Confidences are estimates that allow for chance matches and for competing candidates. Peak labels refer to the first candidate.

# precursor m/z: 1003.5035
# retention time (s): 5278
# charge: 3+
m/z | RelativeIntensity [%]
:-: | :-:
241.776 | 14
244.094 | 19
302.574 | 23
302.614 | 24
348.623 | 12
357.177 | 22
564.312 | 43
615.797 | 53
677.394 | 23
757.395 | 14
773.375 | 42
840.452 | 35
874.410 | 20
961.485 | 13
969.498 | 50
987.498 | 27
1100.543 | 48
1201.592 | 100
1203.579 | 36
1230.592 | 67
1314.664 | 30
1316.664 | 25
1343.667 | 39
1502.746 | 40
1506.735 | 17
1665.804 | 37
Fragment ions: 564.312 is y4, 677.394 is y5, 840.452 is y6, 969.498 is y7, 1100.543 is y8, 1201.592 is y9, 1314.664 is y10, 1502.746 is y12, 1665.804 is y13, 773.375 is b7, 874.410 is b8, 987.498 is b9, 1230.592 is b11, 615.797 is b11^2+, 1343.667 is b12, 1506.735 is b13, 357.177 is internal-LNE
Match: VREDSSVTLNEIYSTLTMEYLFLER
Posterior probability: 99%
Modifications: none
Formula: C133H210N32O45S
Theoretical neutral mass: 3007.4849 Da
Share of listed intensity explained: 79%
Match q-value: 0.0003
Source protein: Nephrocystin 3-like N-terminal domain-containing protein (ASPBRDRAFT_211648, A0A1L9U3L0)
Position in protein: 1593-1617
Taxon: Aspergillus brasiliensis
Observed mass: 3007.489 Da
Residues whose order the peaks leave open: V1-V7, N10-E11, S14-T15, F22-R25

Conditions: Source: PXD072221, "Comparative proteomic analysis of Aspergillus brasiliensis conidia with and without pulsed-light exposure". Sample: Aspergillus brasiliensis CBS 101740. Sample details: strain: CBS 101740; material: conidia; treatment: untreated control; dose: 0 J/cm2. The enzyme used for digestion was trypsin. Mass spectrometer: Q Exactive HF.